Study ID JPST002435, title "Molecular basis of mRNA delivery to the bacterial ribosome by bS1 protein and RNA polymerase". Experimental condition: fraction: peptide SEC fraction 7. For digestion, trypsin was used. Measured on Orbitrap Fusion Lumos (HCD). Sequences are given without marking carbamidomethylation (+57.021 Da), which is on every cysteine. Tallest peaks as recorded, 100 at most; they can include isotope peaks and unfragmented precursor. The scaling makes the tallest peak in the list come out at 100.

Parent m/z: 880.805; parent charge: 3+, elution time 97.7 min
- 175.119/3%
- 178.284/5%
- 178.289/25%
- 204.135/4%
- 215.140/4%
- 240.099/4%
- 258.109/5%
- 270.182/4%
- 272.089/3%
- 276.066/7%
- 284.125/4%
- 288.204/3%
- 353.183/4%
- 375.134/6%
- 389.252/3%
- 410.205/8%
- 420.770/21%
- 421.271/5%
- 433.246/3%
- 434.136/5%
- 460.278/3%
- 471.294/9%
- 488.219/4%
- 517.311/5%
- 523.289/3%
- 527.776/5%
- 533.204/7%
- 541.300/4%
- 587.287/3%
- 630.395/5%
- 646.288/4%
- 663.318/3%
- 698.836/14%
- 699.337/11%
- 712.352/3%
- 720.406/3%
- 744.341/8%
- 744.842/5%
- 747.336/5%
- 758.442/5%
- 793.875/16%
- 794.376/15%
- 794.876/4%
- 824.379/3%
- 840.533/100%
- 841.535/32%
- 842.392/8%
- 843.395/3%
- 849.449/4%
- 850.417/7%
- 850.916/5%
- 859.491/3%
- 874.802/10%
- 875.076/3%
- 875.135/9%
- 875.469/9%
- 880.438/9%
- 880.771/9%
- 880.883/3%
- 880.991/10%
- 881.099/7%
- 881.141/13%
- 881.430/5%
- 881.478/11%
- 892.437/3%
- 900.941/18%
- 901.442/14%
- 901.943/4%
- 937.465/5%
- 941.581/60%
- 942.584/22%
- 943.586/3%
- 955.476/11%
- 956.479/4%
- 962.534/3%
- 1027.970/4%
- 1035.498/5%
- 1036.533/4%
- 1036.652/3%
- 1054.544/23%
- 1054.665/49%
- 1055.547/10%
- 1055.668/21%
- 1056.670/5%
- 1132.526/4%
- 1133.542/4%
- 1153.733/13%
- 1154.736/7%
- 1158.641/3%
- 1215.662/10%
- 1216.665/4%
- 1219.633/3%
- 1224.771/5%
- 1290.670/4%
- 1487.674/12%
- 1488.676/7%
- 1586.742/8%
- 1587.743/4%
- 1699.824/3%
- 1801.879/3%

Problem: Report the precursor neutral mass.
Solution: The neutral mass is 2639.393 Da, from (m/z − 1.00728) × 3.

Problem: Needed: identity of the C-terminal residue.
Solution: That is arginine (R).

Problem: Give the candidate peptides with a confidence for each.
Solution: EQLGLDGELVSDCAVLTPLIQTLR, 99%

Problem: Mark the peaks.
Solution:
mz,ion
175.119,y1
215.140,int. LT
240.099,b2-H2O
258.109,b2
276.066,int. DC
288.204,y2
353.183,b3-H2O
389.252,y3
410.205,b4-H2O
420.770,y7^2
421.271,y7^2 M+1
434.136,int. SDCA
471.294,y8^2
517.311,y4
523.289,b5-H2O
541.300,b5
630.395,y5
824.379,b8-H2O
840.533,y7
841.535,y7 M+1
842.392,b8
843.395,b8 M+1
874.802,prec-H2O^3
875.135,prec-H2O^3 M+1
875.469,prec-H2O^3 M+2
937.465,b9-H2O
941.581,y8
942.584,y8 M+1
943.586,y8 M+2
955.476,b9
956.479,b9 M+1
1036.533,b10-H2O
1036.652,y9-H2O
1054.544,b10
1054.665,y9
1055.547,b10 M+1
1055.668,y9 M+1
1056.670,y9 M+2
1153.733,y10
1154.736,y10 M+1
1224.771,y11
1487.674,b14
1488.676,b14 M+1
1586.742,b15
1587.743,b15 M+1
1699.824,b16

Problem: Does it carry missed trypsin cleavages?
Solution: No missed cleavages.

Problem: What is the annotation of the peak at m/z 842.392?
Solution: Ion: b8. m/z: 842.392. Corresponds to the first 8 residues (EQLGLDGE), charge 1+.

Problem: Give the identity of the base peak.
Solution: The annotation at m/z 840.533 is y7, which stands for the last 7 residues (PLIQTLR), charge 1+.